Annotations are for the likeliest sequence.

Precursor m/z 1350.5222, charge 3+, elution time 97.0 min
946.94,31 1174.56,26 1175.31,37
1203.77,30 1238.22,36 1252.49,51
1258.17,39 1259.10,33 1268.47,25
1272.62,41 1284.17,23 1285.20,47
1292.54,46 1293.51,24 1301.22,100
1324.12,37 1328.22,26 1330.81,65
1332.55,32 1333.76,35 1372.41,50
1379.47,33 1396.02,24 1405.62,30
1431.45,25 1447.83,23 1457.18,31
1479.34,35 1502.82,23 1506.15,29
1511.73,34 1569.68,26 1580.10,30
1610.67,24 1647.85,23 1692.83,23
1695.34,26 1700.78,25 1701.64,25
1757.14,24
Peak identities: no ion series assigned
Possible sequences: unidentified
Measured neutral mass: 4048.545 Da

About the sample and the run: organism=Homo sapiens. Conditions of this sample: strain: HEK293T; material: cells; extract: phosphopeptide enrichment (Fe-NTA); fraction: 3. The enzyme used for digestion was trypsin. Precursors were fragmented using CID; instrument: Orbitrap Fusion Lumos. Fragment tolerance: 0.5 m/z.